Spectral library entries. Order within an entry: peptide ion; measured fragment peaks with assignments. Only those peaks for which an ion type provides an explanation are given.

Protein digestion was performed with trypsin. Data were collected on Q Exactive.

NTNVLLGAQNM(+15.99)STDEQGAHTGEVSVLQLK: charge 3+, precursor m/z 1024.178
216.10 833 b2
260.20 115 y2
327.20 132 internal NVL
330.14 350 b3
371.23 118 y3-NH3
388.26 169 y3
401.22 141 a4
412.18 111 b4-NH3
429.21 810 b4
501.34 404 y4
525.27 145 b5-NH3
542.29 258 b5
638.35 143 b6-NH3
687.44 363 y6
786.51 173 y7
972.58 371 y9
1073.62 440 y10
1210.69 484 y11
1338.74 476 y13
1449.78 108 y14-NH3
1466.80 162 y14
1595.85 227 y15
1811.90 121 y17
1898.96 426 y18
2096.02 179 y20-CH4SO
2160.03 292 y20
2352.15 633 y23-CH4SO
2359.11 179 y22
2398.13 297 y23-H2O
2416.15 999 y23
2465.23 295 y24-CH4SO
2529.24 538 y24
2578.32 116 y25-CH4SO
Reliability: 0.99

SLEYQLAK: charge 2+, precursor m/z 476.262
101.07 117 imm(Q)
102.05 46 imm(E)
130.09 128 y1-NH3
136.08 168 imm(Y)
147.11 200 y1
157.13 113 internal LA-CO
173.13 999 a2
185.13 40 internal LA
201.12 127 b2
218.15 84 y2
242.15 32 internal QL
292.13 114 internal YQ
331.23 98 y3
403.16 164 internal EYQ-H2O
405.21 30 internal YQL
421.17 142 internal EYQ
459.29 28 y4
622.35 75 y5
751.40 196 y6
Reliability: 0.99